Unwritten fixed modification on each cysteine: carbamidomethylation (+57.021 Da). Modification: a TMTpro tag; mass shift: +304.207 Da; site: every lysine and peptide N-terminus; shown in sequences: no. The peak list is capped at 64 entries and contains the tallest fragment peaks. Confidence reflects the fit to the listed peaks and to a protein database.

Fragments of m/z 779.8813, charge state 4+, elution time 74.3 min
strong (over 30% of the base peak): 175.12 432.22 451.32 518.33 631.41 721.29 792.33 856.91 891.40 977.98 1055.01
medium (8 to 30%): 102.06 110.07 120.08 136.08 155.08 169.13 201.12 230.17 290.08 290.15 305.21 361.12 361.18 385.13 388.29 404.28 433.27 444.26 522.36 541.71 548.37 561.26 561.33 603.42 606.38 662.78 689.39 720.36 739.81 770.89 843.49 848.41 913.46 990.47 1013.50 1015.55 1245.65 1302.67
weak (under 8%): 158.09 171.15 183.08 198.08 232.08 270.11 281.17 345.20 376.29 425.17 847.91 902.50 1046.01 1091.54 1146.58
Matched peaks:
102.06	Imm-E
110.07	Imm-H
158.09	y1-NH3+
175.12	y1+
201.12	int(TV)
232.08	int(AC)
270.11	int(PN[Deamidated]G)
290.08	int(CE)
290.15	y2+
305.21	tag ion
361.12	int(ACE)
361.18	y3+
376.29	a1+
385.13	int(PN[Deamidated]GD)
404.28	b1+
432.22	y4+
518.33	b2+
561.26	y5+
603.42	a3+
631.41	b3+
720.36	b11++
721.29	y6+
770.89	b12++
792.33	y7+
843.49	b5+
847.91	b14-H2O++
848.41	b14-NH3++
856.91	b14++
891.40	y8+
913.46	b15++
977.98	b16++
990.47	y9+
1013.50	b17++
1055.01	b18-H2O++
1146.58	b8+
1245.65	b9+
1302.67	b10+
Best candidate: VNLPN[Deamidated]GDMVGHTGDIEATVVACEAADR
Match confidence: 98%
PTMs: deamidation on N5 | Theoretical neutral mass: 3115.4875 Da | Precursor mass error: +2.8 ppm | Intensity explained: 73% | Backbone bonds with an ion: 22 of 26 | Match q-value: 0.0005 | Precursor neutral mass: 3115.496 Da | Order not fixed by the main ion series: P4-N5, G6-M8, G13-D14

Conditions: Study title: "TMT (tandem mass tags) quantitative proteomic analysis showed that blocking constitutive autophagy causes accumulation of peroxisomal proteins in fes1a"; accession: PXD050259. The sample was taken from Arabidopsis thaliana. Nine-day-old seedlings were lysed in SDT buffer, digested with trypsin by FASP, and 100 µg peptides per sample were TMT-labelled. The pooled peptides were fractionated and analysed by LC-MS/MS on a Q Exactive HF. Sample details: material: seedlings; medium: MS solid medium. The peptides come from proteins digested with trypsin. The fragmentation method was HCD, and the measurements were made on Q Exactive HF.